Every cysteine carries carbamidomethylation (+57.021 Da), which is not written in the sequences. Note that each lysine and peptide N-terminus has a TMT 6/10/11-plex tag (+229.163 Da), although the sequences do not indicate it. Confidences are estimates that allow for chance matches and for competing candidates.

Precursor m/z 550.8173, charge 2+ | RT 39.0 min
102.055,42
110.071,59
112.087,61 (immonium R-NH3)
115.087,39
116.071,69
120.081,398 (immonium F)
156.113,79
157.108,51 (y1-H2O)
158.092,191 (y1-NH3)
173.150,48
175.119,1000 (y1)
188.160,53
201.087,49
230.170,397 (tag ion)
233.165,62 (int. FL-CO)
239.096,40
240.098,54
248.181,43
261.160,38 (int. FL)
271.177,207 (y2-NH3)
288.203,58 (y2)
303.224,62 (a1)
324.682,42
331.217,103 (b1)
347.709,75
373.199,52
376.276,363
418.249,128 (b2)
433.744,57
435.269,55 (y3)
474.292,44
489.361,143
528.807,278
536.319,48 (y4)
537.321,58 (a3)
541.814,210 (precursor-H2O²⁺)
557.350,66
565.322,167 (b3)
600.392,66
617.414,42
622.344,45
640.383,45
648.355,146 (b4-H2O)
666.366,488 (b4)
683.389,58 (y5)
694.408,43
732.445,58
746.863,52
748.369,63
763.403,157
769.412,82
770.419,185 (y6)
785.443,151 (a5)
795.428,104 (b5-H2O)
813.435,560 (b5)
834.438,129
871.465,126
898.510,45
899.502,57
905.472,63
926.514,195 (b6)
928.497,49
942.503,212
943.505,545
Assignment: TSFTFLR, probability 0.99
Mods: only the fixed ones
Chemical formula: C49[13C]4H82N11[15N]O13
Error: -2.6 ppm
Backbone bonds with an ion: 6 of 6
Organism: Mus musculus
Residues the ladder does not order: none

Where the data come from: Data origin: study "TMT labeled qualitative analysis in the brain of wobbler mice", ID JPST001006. The analysed material came from Mus musculus. Sample details: material: brain; tmt mix: wobbler and wild type; fraction: 5. Digest: trypsin. The spectra were recorded on Q Exactive.